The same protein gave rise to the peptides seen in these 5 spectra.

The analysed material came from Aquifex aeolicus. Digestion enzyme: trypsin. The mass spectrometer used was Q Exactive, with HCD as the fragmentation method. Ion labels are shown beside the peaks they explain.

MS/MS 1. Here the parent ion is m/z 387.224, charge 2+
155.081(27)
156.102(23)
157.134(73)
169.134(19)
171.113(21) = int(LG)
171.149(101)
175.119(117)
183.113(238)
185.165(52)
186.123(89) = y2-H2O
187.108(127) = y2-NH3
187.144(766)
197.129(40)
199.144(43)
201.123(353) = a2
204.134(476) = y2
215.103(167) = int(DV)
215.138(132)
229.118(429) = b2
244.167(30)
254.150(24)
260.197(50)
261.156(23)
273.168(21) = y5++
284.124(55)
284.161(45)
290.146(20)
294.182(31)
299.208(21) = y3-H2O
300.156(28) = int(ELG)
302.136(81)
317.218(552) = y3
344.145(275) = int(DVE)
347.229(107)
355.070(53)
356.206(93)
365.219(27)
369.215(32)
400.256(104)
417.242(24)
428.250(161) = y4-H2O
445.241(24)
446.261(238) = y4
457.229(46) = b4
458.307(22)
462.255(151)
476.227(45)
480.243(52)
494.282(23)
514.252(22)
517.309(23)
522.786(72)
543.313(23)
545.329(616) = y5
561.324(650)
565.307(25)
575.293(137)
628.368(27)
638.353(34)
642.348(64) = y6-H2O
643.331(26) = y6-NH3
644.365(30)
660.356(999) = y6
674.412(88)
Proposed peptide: LDVELGK [near certain]

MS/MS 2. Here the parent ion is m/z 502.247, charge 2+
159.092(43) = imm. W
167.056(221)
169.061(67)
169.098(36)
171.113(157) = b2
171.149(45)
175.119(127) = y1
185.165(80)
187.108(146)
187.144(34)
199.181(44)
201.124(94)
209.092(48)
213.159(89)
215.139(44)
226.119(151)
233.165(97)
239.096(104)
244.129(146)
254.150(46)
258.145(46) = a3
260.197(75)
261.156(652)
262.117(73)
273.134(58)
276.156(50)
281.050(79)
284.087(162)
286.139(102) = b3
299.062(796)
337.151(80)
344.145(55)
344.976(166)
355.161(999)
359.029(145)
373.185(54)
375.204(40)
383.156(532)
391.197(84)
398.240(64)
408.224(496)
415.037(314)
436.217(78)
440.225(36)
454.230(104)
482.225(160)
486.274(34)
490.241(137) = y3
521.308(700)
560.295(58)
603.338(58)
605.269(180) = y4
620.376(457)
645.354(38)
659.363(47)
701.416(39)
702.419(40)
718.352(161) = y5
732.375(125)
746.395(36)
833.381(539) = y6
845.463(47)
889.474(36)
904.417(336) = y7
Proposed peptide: VADIDWER [near certain]

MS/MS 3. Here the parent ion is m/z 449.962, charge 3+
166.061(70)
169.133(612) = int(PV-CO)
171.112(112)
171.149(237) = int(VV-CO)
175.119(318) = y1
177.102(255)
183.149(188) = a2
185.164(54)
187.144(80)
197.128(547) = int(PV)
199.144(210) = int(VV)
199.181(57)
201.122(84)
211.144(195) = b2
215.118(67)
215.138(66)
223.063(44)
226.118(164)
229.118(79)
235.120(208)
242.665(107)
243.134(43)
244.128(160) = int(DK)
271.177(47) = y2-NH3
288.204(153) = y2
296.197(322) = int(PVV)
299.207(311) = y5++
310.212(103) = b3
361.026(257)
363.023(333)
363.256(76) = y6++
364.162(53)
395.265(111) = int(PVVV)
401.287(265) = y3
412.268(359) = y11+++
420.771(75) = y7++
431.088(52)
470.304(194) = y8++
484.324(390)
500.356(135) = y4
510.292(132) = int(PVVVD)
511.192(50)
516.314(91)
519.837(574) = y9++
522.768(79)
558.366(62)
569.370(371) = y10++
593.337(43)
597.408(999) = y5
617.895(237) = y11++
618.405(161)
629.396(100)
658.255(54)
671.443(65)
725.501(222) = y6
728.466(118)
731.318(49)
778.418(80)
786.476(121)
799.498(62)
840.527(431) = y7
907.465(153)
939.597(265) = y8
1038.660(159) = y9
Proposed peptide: LPVVVDKPVLIR [near certain]

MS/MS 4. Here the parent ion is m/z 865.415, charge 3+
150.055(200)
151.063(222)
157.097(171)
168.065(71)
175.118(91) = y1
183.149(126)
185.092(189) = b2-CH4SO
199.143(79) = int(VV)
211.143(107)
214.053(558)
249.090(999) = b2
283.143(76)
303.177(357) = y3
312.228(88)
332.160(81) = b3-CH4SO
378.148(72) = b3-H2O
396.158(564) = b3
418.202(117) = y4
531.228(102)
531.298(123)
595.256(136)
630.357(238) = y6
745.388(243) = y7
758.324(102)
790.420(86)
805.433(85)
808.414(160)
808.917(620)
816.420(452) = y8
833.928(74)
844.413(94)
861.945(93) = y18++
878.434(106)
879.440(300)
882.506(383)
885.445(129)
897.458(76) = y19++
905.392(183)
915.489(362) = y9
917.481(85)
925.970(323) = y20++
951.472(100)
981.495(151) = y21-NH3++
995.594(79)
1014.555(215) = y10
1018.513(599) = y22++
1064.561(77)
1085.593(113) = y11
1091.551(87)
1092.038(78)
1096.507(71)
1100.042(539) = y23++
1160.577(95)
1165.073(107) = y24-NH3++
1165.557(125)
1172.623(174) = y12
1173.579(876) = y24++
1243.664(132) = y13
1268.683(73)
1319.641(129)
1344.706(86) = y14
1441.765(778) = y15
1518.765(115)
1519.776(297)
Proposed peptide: TM(+15.99)FYGQGAGSHPTASAVVADVIDAGR [near certain]

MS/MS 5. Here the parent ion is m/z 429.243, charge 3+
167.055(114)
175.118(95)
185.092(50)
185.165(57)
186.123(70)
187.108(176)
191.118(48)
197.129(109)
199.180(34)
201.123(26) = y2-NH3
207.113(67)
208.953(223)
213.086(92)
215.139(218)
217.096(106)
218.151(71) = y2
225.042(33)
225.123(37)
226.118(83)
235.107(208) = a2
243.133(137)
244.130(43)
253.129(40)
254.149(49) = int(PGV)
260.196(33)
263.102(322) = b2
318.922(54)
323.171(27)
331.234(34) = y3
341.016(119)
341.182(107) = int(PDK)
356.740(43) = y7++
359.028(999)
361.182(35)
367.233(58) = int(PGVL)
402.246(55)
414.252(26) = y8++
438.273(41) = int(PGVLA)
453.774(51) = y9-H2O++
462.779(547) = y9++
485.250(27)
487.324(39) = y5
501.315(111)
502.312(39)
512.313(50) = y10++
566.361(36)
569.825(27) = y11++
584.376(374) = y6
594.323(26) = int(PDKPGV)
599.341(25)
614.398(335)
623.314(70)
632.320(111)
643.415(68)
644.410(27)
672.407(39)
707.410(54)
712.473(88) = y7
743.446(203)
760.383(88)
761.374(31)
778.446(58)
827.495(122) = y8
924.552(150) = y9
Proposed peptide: FDVPDKPGVLAK [near certain]

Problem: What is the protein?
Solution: Homoserine dehydrogenase (thrA, O67677).

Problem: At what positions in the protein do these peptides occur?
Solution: VADIDWER (42-49), LDVELGK (232-238), TMFYGQGAGSHPTASAVVADVIDAGR (292-317), FDVPDKPGVLAK (350-361), LPVVVDKPVLIR (418-429).

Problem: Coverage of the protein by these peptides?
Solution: That is 65 of 435 residues, so 15%.